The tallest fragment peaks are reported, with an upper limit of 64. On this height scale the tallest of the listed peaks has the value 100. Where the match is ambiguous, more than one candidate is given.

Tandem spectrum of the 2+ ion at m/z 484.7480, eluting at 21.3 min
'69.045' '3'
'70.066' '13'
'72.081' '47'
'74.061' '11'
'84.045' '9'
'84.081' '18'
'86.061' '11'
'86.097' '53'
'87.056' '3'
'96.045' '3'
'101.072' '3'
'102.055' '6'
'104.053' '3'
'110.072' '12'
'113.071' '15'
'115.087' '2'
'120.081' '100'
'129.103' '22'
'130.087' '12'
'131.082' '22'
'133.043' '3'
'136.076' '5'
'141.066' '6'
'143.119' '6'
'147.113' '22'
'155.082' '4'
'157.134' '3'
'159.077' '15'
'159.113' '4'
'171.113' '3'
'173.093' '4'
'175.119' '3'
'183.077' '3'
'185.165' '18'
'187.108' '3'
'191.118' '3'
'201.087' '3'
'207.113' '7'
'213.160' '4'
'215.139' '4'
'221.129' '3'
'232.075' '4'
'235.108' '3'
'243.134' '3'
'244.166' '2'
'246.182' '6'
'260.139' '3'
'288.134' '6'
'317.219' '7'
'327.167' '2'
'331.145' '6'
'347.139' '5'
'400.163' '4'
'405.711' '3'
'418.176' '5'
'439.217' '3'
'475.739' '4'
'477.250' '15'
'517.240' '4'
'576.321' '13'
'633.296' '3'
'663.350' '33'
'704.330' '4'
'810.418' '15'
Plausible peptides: {"GTFSVC(cam)AVK": 0.99}
Formula: C42H69N11O13S | Mass error: +1.8 ppm | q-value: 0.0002 | Protein: Chaperonin GroEL (groL, B0MGN8) | Protein positions: 267-275 | Observed mass: 967.481 Da | Residues whose order the peaks leave open: G1-T2
Fragment matches:
'69.045' '3' = unassigned
'70.066' '13' = unassigned
'72.081' '47' = Imm-V
'74.061' '11' = Imm-T
'84.045' '9' = unassigned
'84.081' '18' = Imm-K-17
'86.061' '11' = unassigned
'86.097' '53' = unassigned
'87.056' '3' = unassigned
'96.045' '3' = unassigned
'101.072' '3' = unassigned
'102.055' '6' = unassigned
'104.053' '3' = unassigned
'110.072' '12' = unassigned
'113.071' '15' = unassigned
'115.087' '2' = unassigned
'120.081' '100' = Imm-F
'129.103' '22' = y(1)-18
'130.087' '12' = y(1)-17
'131.082' '22' = a(2)
'133.043' '3' = Imm-C(cam)
'136.076' '5' = unassigned
'141.066' '6' = b(2)-18
'143.119' '6' = int. AV-28
'147.113' '22' = y(1)
'155.082' '4' = unassigned
'157.134' '3' = unassigned
'159.077' '15' = b(2)
'159.113' '4' = int. SV-28
'171.113' '3' = int. AV
'173.093' '4' = unassigned
'175.119' '3' = unassigned
'183.077' '3' = unassigned
'185.165' '18' = unassigned
'187.108' '3' = int. SV
'191.118' '3' = unassigned
'201.087' '3' = unassigned
'207.113' '7' = int. FS-28
'213.160' '4' = unassigned
'215.139' '4' = unassigned
'221.129' '3' = unassigned
'232.075' '4' = int. C(cam)A
'235.108' '3' = int. FS
'243.134' '3' = unassigned
'244.166' '2' = unassigned
'246.182' '6' = y(2)
'260.139' '3' = unassigned
'288.134' '6' = b(3)-18
'317.219' '7' = y(3)
'327.167' '2' = unassigned
'331.145' '6' = int. VC(cam)A
'347.139' '5' = int. SVC(cam)
'400.163' '4' = unassigned
'405.711' '3' = y(7)^2
'418.176' '5' = int. SVC(cam)A
'439.217' '3' = unassigned
'475.739' '4' = parent-18^2
'477.250' '15' = y(4)
'517.240' '4' = unassigned
'576.321' '13' = y(5)
'633.296' '3' = unassigned
'663.350' '33' = y(6)
'704.330' '4' = unassigned
'810.418' '15' = y(7)

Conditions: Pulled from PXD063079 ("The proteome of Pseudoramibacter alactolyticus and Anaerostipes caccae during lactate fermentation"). The study covers Anaerostipes caccae and Pseudoramibacter alactolyticus. The sample: material: cells; time: mid-exponential phase. The peptides come from proteins digested with trypsin. The fragmentation method was HCD, and the measurements were made on Q Exactive.